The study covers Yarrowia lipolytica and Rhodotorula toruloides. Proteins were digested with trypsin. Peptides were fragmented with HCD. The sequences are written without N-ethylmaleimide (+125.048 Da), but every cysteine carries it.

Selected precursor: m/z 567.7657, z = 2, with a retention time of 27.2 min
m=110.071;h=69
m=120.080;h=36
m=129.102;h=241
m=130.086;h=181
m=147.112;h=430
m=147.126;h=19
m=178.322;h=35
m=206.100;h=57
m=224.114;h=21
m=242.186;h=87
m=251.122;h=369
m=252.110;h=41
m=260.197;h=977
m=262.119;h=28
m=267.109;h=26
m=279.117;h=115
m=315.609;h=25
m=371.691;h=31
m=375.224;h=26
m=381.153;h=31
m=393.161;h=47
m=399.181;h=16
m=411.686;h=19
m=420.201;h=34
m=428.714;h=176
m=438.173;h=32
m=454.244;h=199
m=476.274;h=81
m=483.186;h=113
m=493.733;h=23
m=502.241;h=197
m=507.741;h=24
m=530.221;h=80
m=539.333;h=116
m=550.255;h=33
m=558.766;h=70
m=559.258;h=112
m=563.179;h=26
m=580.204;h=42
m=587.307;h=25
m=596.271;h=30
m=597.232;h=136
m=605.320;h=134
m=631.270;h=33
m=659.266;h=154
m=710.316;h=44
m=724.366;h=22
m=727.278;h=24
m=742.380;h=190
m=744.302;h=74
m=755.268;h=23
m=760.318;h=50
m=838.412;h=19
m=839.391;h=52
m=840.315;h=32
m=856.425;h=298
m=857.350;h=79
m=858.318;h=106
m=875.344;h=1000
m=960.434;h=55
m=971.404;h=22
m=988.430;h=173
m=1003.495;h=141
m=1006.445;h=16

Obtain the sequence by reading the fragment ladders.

Precursor: m/z 567.7657; charge: 2+; neutral mass: 1133.517 Da.

y ladder (C-terminus first), start = water + proton (19.018):
y1 147.112: +128.094 = K
y2 260.197: +113.085 = L/I
y3 375.224: +115.027 = D
y4 476.274: +101.050 = T
y5 605.320: +129.046 = E
y6 742.380: +137.060 = H
y7 856.425: +114.045 = N
y8 1003.495: +147.070 = F
Spacing between the final y ion and MH+: 131.03 = M

b series (read from the N-terminus; start 1.007, a proton):
b2 279.117: +278.110 = a mass that would fit D + Y, or F + M
b3 393.161: +114.044 = N
b4 530.221: +137.060 = H
b5 659.266: +129.045 = E
b6 760.318: +101.052 = T
b7 875.344: +115.026 = D
b8 988.430: +113.086 = L/I
Spacing between the final b ion and MH+ minus water: 128.08 = K

Spectrum assigned to MFNHETDIK (calc. 1133.518 Da). These steps cannot tell L from I.

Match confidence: high
Annotated peaks:
147.112	y1
260.197	y2
375.224	y3
476.274	y4
605.320	y5
742.380	y6
371.691	y6++
856.425	y7
428.714	y7++
1003.495	y8
502.241	y8++
279.117	b2
393.161	b3
530.221	b4
659.266	b5
760.318	b6
875.344	b7
438.173	b7++
988.430	b8
129.102	y1-H2O
130.086	y1-NH3
242.186	y2-H2O
587.307	y5-H2O
724.366	y6-H2O
838.412	y7-H2O
839.391	y7-NH3
420.201	y7-NH3++
493.733	y8-NH3++
858.318	b7-NH3
971.404	b8-NH3
251.122	a2
631.270	a5
960.434	a8
558.766	prec-H2O++
559.258	prec-NH3++
224.114	int. NH-CO
252.110	int. NH
262.119	int. FN
267.109	int. HE
381.153	int. NHE
399.181	int. FNH
483.186	int. HETD
110.071	H immonium
120.080	F immonium